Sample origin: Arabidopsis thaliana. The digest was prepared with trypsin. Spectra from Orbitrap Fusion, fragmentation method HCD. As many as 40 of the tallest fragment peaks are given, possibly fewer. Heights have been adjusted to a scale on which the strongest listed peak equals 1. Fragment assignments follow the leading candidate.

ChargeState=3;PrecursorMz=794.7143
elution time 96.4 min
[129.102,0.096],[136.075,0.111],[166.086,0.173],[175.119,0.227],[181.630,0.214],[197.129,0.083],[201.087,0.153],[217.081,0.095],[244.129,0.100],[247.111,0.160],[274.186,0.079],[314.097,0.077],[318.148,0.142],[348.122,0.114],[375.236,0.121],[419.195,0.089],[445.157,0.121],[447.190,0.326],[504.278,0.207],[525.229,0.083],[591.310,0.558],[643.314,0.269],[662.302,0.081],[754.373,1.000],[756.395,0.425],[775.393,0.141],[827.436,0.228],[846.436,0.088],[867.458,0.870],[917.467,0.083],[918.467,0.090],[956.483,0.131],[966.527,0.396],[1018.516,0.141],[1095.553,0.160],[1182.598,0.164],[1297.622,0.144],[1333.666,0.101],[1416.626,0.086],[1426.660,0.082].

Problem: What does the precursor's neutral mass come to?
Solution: It comes to 2381.121 Da, via (m/z − 1.00728) × 3.

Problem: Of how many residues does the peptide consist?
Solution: Length: 21 residues.

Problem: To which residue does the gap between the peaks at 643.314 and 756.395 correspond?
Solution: Spacing 113.081 -> leucine or isoleucine (L/I), residue mass 113.084.

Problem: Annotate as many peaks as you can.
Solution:
136.075 immonium Y
175.119 y1
197.129 internal-PV
201.087 internal-AE
217.081 internal-SE
244.129 y4-NH3 2+
247.111 b2
274.186 y2
318.148 b3
348.122 internal-M(ox)AE
375.236 y3
419.195 a4
445.157 internal-AEED
447.190 b4
504.278 y4
591.310 y5
643.314 b6
754.373 y6
756.395 b7
827.436 b8
867.458 y7
956.483 b9
966.527 y8
1095.553 y9
1182.598 y10
1297.622 y11
1416.626 b13
1426.660 y12

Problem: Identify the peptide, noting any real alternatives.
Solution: VM(ox)AEPVLAEEDSEVLYSETVR
Conf.: high, 99%

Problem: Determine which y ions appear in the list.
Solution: y1, y2, y3, y4, y5, y6, y7, y8, y9, y10, y11 and y12.